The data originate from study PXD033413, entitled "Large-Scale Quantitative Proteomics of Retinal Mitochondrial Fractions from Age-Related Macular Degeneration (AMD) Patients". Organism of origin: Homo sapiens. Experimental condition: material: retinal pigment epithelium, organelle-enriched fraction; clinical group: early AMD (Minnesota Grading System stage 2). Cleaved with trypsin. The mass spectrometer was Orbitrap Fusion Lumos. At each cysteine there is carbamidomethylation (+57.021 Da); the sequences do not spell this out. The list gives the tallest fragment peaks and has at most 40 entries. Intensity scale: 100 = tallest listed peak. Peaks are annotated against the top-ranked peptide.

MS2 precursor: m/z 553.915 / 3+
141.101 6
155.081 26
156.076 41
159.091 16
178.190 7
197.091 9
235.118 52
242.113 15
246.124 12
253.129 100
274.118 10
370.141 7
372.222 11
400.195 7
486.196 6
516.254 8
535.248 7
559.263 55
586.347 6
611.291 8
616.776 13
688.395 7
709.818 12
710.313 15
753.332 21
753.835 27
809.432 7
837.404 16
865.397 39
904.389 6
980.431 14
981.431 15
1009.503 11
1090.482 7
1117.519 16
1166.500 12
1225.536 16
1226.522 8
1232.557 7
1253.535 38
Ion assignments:
y1: 156.076
y2: 253.129
y8: 1117.519
y8++: 559.263
y9: 1232.557
y9++: 616.776
y10++: 709.818
y11++: 753.332
b2: 155.081
b3: 242.113
y2-H2O: 235.118
int. SW-CO: 246.124
int. SW: 274.118
int. PSWD: 486.196
int. DPFR: 516.254
int. PFRDWY: 865.397
immonium W: 159.091
y10++ isotope: 710.313
y11++ isotope: 753.835
Likeliest peptide: GPSWDPFRDWYPH (confident, 99%)
Share of listed intensity explained: 68%
Bonds covered: 6 of 12
Observed mass: 1658.723 Da
Stretches of unproven order: G1-P2, P6-Y11